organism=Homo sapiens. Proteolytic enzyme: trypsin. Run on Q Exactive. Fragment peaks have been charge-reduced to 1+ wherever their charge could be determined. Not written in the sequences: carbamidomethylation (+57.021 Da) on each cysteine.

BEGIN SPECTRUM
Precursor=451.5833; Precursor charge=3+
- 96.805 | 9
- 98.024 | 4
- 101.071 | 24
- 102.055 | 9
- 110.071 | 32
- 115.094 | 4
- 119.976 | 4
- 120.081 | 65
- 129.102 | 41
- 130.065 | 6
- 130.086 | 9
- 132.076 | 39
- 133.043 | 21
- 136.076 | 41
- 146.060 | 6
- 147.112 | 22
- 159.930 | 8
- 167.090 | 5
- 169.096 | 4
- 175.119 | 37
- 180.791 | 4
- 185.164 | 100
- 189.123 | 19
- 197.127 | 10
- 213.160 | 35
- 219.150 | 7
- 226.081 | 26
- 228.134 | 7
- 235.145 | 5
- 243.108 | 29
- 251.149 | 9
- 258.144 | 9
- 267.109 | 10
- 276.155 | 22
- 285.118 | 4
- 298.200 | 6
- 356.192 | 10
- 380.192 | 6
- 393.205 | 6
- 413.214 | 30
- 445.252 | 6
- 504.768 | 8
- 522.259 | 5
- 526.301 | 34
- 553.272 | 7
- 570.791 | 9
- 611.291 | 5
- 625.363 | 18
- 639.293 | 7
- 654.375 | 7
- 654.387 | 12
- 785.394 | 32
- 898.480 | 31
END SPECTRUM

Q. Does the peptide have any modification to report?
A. The answer is no.

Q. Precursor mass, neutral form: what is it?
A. The neutral mass is 1351.728 Da, from (m/z − 1.00728) × 3.

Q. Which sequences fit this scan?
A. VLNQLCVLHEK (near certain, 99%)

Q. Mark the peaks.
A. 101.071 [imm Q] | 102.055 [imm E] | 110.071 [imm H] | 129.102 [y1-H2O] | 130.086 [y1-NH3] | 133.043 [imm C(cam)] | 147.112 [y1] | 185.164 [a2] | 213.160 [b2] | 228.134 [internal LN] | 243.108 [internal NQ] | 251.149 [internal LH] | 258.144 [y2-H2O] | 267.109 [internal HE] | 276.155 [y2] | 356.192 [internal LNQ] | 380.192 [internal LHE] | 393.205 [y6++] | 413.214 [y3] | 504.768 [y8-H2O++] | 526.301 [y4] | 570.791 [y9++] | 625.363 [y5] | 785.394 [y6] | 898.480 [y7]

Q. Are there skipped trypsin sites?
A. No, none.

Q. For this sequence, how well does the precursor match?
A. That is an error of -0.1 ppm, since the calculated m/z is 451.5833.